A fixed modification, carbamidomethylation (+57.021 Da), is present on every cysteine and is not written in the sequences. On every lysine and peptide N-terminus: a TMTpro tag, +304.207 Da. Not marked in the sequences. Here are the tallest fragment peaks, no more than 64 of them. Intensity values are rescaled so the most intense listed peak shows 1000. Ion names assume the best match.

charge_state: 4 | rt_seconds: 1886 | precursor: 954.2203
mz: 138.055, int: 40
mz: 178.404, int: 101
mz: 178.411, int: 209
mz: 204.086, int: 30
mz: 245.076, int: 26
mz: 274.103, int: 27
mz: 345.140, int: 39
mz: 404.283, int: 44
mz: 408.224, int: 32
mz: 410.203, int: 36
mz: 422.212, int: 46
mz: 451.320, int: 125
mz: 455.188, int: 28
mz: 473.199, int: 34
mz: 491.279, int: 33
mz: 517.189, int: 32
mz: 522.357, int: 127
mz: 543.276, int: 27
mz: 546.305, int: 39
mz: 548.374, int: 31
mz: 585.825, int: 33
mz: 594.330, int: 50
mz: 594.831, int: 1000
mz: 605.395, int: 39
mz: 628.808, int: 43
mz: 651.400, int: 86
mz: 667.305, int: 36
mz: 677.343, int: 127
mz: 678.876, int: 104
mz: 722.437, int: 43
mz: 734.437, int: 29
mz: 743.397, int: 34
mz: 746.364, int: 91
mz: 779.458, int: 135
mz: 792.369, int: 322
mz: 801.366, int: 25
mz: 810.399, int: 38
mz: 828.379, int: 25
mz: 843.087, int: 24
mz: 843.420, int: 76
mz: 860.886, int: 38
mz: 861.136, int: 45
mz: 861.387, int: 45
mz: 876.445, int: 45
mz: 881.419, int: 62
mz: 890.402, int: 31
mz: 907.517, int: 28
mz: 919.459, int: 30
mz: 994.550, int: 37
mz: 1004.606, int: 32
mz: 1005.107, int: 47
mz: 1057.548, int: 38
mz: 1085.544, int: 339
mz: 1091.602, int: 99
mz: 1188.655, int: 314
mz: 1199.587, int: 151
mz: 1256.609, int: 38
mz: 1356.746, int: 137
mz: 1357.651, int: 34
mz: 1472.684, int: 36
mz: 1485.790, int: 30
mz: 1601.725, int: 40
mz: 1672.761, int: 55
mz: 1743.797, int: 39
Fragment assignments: y1 = 451.320, y2 = 522.357, y3 = 651.400, y4 = 722.437, y5 = 779.458, y6 = 907.517, y7 = 994.550, y8 = 1091.602, y8 2+ = 546.305, y9 = 1188.655, y9 2+ = 594.831, y11 = 1356.746, y11 2+ = 678.876, y12 = 1485.790, y12 2+ = 743.397, b2 = 491.279, b4 = 677.343, b5 = 792.369, b8 = 1085.544, b9 = 1199.587, b10 = 1256.609, b11 = 1357.651, b12 = 1472.684, b13 = 1601.725, b14 = 1672.761, b15 = 1743.797, y9-H2O 2+ = 585.825, a8 = 1057.548, int. ES(+27.99) = 245.076, int. GTD = 274.103, int. ATGD = 345.140, int. PPVN = 408.224, int. PPSQ = 410.203
Sequence: GEGES(+27.99)PPVNGTDEAAGATGDAIEPAPPSQGAEAK
Confidence: 70%
Runners-up: none in contention
Observed mass: 3812.852 Da

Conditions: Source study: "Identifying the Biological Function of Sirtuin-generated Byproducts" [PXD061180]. The sample is from Homo sapiens. Experimental condition: strain: HCT116; material: cell lysate; extract: soluble fraction after 48-58 °C heat gradient; multiplexed treatments: water control, O-acetyl-ADP-ribose, ADP-ribose, nicotinamide, NAD, AMP (1 mM each). Proteolysis: trypsin. Spectra from Orbitrap Fusion Lumos, fragmentation method HCD.